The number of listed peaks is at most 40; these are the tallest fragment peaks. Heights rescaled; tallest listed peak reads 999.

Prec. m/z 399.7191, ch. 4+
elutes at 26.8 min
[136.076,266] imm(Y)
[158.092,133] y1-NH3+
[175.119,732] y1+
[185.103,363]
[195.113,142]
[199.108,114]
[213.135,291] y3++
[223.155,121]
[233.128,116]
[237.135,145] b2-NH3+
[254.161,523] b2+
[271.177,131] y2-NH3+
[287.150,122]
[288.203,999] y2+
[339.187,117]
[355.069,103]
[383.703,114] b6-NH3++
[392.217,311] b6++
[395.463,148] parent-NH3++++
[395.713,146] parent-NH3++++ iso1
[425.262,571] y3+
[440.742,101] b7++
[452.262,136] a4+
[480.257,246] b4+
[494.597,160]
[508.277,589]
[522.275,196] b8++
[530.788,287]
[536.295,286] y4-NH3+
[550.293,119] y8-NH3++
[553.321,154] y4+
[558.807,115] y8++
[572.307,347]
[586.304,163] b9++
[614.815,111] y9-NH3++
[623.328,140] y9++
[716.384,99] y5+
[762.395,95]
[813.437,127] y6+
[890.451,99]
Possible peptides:
#1 PRPEFRPYQHLR, confident
Modified residues: none; Chemical formula: C73H110N24O17; Monoisotopic mass: 1594.8481 Da; Mass error: -0.5 ppm; Cleavages seen: 9 of 11; Residues whose order the peaks leave open: P1-R2, F5-R6

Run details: The sample comes from Homo sapiens. Experimental condition: clinical group: histologically normal; time: fetal; material: heart; extract: SDS-PAGE gel protein fractionation; method: gel fractionation, LTQ Orbitrap Velos; fraction: 24. Enzyme: trypsin. Fragmented using HCD.